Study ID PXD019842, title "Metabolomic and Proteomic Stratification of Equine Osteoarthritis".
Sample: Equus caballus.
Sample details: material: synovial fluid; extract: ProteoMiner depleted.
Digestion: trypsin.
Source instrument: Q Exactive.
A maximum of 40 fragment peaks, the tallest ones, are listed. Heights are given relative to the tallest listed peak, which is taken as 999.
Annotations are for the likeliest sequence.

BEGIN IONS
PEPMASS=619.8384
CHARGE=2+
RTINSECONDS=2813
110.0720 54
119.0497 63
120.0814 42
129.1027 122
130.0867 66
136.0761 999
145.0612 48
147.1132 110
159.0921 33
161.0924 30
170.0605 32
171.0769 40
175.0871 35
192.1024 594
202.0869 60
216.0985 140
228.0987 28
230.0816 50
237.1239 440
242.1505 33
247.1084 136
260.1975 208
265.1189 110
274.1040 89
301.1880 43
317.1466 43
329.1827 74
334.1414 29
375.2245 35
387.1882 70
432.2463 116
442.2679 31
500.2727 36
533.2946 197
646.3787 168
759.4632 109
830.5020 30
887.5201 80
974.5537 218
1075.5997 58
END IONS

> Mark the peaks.
ion	m/z
y1-H2O	129.1027
y1-NH3	130.0867
imm. Y	136.0761
SG internal	145.0612
y1	147.1132
SGA internal	216.0985
a2	237.1239
GAL internal	242.1505
b2-H2O	247.1084
y2	260.1975
b2	265.1189
TGD internal	274.1040
TSGA internal	317.1466
SGAL internal	329.1827
b3-H2O	334.1414
y3	375.2245
LTGD internal	387.1882
y4	432.2463
y5	533.2946
y6	646.3787
y7	759.4632
y8	830.5020
y9	887.5201
y10	974.5537
y11	1075.5997

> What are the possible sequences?
YTSGALLTGDLK
Estimated confidence: 0.99

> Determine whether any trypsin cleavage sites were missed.
There are none.

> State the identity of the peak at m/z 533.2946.
m/z 533.2946 is identified as y5, representing the last 5 residues (TGDLK), charge 1+.

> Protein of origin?
Tryptophan--tRNA ligase, cytoplasmic (WARS1, A0A9L0R368), residues 415 to 426.